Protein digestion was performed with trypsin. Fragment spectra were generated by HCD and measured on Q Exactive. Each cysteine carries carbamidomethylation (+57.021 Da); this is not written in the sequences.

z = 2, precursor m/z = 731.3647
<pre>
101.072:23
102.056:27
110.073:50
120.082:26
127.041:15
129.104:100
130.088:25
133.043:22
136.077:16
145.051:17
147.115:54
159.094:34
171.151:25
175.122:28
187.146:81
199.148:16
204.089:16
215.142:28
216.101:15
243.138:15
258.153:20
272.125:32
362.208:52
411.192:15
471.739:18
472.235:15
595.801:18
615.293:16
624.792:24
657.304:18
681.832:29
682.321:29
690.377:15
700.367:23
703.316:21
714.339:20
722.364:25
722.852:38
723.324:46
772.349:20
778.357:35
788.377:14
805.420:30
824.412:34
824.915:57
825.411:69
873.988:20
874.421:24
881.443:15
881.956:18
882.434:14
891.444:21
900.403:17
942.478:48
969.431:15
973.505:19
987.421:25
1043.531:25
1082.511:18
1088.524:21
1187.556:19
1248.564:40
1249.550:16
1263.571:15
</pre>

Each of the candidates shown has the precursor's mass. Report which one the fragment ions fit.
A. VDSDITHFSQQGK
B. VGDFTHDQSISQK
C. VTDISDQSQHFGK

Answer: B (VGDFTHDQSISQK).

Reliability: 99%
Annotated peaks: [(129.10, "a2"), (147.12, "y1"), (362.21, "y3"), (110.07, "imm(H)"), (942.48, "y8"), (722.85, "precursor-NH3^2+"), (272.13, "b3"), (805.42, "y7"), (681.83, "y12^2+"), (120.08, "imm(F)"), (1043.53, "y9"), (722.36, "precursor-H2O^2+"), (987.42, "b9"), (130.09, "y1-NH3"), (101.07, "imm(Q)"), (258.15, "y2-NH3"), (772.35, "b7"), (1187.56, "b11"), (471.74, "y8^2+"), (595.80, "y10^2+"), (1082.51, "b10-H2O"), (657.30, "b6"), (900.40, "b8"), (690.38, "y6"), (969.43, "b9-H2O"), (788.38, "y7-NH3")]